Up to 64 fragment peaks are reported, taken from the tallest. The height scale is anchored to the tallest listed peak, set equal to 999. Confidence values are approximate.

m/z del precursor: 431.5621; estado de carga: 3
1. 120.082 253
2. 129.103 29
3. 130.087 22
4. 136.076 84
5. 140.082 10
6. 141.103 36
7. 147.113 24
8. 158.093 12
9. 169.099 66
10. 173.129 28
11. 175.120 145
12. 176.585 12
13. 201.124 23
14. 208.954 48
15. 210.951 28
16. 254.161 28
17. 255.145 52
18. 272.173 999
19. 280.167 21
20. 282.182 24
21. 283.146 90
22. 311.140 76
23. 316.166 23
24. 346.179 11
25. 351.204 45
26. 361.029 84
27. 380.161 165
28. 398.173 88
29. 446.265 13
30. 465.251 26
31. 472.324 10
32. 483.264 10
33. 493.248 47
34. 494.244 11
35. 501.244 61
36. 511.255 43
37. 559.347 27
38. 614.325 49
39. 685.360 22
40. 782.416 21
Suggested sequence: FYSLPALNDPR 99%
PTMs: none
Elemental formula: C60H89N15O17
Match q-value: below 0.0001
Order taken from the database: F1-Y2, N8-D9
Marked peaks:
* 175.120 = y1
* 272.173 = y2
* 501.244 = y4
* 614.325 = y5
* 685.360 = y6
* 782.416 = y7
* 311.140 = b2
* 398.173 = b3
* 511.255 = b4
* 158.093 = y1-NH3
* 254.161 = y2-H2O
* 255.145 = y2-NH3
* 483.264 = y9-NH3^2
* 380.161 = b3-H2O
* 493.248 = b4-H2O
* 283.146 = a2
* 141.103 = internal-PA-CO
* 169.099 = internal-PA
* 173.129 = internal-SL-CO
* 201.124 = internal-SL
* 282.182 = internal-LPA
* 120.082 = Imm-F
* 136.076 = Imm-Y

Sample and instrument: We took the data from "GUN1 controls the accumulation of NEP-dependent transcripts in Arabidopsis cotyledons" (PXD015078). The sample analysed here came from Arabidopsis thaliana. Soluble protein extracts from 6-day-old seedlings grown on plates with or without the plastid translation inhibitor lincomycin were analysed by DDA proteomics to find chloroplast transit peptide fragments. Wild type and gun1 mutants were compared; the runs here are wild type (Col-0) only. Sample details: strain: Col-0; genotype: wild type; material: seedlings (cotyledons); treatment: lincomycin; time: 6 days after sowing; extract: soluble protein fraction. Proteins were proteolysed with trypsin. Data were collected on Q Exactive.